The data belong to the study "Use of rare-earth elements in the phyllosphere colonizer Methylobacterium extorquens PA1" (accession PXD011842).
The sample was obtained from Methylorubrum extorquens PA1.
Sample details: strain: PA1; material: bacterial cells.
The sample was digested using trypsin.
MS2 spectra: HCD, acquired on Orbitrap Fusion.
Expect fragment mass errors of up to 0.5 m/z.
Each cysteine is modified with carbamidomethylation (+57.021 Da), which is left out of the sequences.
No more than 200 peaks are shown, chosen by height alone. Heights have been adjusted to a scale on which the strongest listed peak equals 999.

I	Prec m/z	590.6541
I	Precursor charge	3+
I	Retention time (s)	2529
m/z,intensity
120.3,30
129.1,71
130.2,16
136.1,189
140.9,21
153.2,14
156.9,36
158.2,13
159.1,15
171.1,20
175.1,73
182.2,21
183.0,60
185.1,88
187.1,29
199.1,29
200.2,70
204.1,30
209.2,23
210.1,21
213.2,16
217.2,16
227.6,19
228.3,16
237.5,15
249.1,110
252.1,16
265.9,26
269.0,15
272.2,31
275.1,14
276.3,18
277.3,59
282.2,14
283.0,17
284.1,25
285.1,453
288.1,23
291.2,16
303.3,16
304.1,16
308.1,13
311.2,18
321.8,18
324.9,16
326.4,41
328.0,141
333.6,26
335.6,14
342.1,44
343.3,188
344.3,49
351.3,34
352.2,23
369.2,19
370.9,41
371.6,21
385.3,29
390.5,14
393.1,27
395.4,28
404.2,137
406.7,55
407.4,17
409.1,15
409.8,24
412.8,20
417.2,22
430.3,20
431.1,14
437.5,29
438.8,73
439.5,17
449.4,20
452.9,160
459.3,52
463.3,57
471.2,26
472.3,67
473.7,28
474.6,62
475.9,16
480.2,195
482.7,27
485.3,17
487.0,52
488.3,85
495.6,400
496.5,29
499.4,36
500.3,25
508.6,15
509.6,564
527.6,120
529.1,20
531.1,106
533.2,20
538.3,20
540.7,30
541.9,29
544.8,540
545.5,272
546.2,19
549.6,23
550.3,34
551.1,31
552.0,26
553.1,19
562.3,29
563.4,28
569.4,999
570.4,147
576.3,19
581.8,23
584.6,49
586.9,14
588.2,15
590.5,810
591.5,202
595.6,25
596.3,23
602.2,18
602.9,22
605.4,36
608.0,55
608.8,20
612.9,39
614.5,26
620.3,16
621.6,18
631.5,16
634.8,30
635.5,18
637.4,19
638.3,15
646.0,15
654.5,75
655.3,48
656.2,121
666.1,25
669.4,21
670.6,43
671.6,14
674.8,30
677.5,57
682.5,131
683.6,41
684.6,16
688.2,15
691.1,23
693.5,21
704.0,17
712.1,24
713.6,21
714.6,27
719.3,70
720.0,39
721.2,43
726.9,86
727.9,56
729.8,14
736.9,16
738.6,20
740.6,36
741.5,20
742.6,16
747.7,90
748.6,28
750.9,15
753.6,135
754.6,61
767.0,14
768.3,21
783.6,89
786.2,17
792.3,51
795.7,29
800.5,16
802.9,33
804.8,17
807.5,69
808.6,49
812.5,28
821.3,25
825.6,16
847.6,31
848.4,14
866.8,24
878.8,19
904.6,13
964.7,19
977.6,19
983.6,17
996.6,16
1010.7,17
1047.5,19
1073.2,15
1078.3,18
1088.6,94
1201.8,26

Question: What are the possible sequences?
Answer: YLAHAHGGPLALPEAPR
Probability: 99%

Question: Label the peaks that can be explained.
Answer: 136.1 -> imm Y | 277.3 -> b2 | 285.1 -> y5^2+ | 343.3 -> y3 | 404.2 -> b8^2+ | 452.9 -> b9^2+ | 472.3 -> y4 | 509.6 -> b10^2+ | 544.8 -> b11^2+ | 569.4 -> y5 | 570.4 -> y5 M+1 | 608.0 -> y12^2+ | 682.5 -> y6 | 683.6 -> y6 M+1 | 693.5 -> b6 | 747.7 -> y15^2+ | 753.6 -> y7 | 754.6 -> y7 M+1 | 807.5 -> b8 | 1088.6 -> b11 | 1201.8 -> b12

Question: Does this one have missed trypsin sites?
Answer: None.

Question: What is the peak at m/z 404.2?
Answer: m/z 404.2 is due to b8^2+, that is, the first 8 residues (YLAHAHGG), charge 2+.

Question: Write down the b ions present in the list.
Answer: b2, b6, b8, b9, b10, b11 and b12.